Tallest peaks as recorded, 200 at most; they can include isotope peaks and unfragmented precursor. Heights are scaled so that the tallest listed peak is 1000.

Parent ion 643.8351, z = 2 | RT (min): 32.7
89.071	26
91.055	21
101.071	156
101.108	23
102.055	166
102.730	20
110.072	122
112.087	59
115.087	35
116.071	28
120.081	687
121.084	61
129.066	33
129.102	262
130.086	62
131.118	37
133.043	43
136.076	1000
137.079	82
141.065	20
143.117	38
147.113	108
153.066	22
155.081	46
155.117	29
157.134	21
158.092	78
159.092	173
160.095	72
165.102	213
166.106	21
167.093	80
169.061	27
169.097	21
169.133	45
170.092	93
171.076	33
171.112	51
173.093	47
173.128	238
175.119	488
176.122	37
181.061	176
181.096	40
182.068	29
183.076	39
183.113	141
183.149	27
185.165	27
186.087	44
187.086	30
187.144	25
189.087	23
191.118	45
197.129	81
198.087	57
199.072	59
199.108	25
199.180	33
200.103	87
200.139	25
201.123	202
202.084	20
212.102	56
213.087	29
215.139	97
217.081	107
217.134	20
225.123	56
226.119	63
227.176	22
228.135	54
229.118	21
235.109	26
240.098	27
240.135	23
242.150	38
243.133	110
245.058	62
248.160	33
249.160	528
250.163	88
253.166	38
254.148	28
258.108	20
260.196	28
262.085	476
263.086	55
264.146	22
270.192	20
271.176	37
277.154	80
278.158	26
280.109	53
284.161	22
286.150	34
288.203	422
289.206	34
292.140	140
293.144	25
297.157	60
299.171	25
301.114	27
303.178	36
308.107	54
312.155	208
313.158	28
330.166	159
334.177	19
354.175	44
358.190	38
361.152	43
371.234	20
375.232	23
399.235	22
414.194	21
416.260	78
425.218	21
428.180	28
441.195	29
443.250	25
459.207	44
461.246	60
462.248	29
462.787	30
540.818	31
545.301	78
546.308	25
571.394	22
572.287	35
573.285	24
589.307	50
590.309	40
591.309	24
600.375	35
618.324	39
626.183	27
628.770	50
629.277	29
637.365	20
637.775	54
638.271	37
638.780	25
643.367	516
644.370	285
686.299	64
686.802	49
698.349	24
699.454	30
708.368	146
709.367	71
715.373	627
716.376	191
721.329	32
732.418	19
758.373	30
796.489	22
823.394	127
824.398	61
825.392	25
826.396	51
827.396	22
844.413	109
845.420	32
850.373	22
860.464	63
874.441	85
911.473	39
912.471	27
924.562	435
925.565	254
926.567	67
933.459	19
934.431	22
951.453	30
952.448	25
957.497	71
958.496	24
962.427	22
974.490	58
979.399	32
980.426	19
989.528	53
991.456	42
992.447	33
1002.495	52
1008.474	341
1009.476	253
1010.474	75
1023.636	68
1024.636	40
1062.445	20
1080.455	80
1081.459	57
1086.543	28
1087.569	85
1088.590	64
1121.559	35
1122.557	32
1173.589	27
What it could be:
1) LSELEPGTGDLR 99%
Calculated mass: 1285.6514 Da; Share of listed intensity explained: 23%; Cleavages seen: 7 of 11; Protein match: Epiplakin (EPPK1, P58107); Location: 188-199; Observed mass: 1285.656 Da
Explained peaks: [(102.055, "immonium E"), (112.087, "immonium R-NH3"), (158.092, "y1-NH3"), (173.128, "a2"), (175.119, "y1"), (176.122, "y1+i"), (183.113, "b2-H2O"), (201.123, "b2"), (270.192, "y2-H2O"), (271.176, "y2-NH3"), (288.203, "y2"), (289.206, "y2+i"), (312.155, "b3-H2O"), (313.158, "b3-H2O+i"), (330.166, "b3"), (358.190, "y7²⁺"), (414.194, "y8-NH3²⁺"), (428.180, "int PGTGD"), (443.250, "b4"), (459.207, "int SELE"), (572.287, "b5"), (573.285, "b5+i"), (618.324, "y6"), (698.349, "y7-NH3"), (715.373, "y7"), (716.376, "y7+i"), (844.413, "y8"), (845.420, "y8+i"), (957.497, "y9"), (958.496, "y9+i"), (1086.543, "y10")]
Another precursor seems to contribute: YLGQDYEQLR (2+), giving b2 277.154, b3 334.177, y3 416.260, y4 545.301, y5 708.368, y6 823.394, y7 951.453, y8 1008.474, y9 1121.559

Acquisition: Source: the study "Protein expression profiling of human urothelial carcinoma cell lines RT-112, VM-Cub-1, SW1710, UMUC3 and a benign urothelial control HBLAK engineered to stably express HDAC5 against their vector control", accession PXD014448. Organism: Homo sapiens. Cells lysed in urea/thiourea/CHAPS buffer, proteins stacked in acrylamide gel, in-gel trypsin digestion; label-free LC-MS on Ultimate 3000 RSLC with 2 h gradient and Q Exactive Plus, data-dependent top10; MaxQuant LFQ. Conditions of this sample: strain: RT-112; material: cultured cells; genotype: empty vector control; health: urothelial carcinoma; medium: DMEM GlutaMAX with 10% fetal calf serum. enzyme=trypsin. Fragmentation mode: HCD.